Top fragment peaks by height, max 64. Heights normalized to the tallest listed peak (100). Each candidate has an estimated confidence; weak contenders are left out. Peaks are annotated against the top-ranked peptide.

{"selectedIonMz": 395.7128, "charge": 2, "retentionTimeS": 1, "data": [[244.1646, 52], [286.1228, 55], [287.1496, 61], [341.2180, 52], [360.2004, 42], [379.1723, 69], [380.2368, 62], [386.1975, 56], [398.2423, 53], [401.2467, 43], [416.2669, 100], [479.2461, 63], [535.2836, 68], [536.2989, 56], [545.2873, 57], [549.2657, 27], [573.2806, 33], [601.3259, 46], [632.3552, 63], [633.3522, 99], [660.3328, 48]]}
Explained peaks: 379.1723 = int. SPHG | 632.3552 = y6 | 398.2423 = y4 | 244.1646 = y2 | 341.2180 = y3 | 360.2004 = y7++
Peptide call: ASPHGPPK
Estimated probability: 0.99
Molecular formula: C35H55N11O10; Error: -2.9 ppm; Cleavages seen: 5 of 7; Precursor neutral mass: 789.411 Da; Residues the ladder does not order: P3-H4, P7-K8

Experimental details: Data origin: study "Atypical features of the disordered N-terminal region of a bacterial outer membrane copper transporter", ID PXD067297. The sample was taken from Caulobacter vibrioides NA1000. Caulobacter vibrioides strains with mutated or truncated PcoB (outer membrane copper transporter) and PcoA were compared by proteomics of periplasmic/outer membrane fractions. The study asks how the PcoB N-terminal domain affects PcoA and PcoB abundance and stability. Experimental condition: strain: NA1000; medium: PYE. Protease for the digest: trypsin. MS/MS acquired on timsTOF Pro.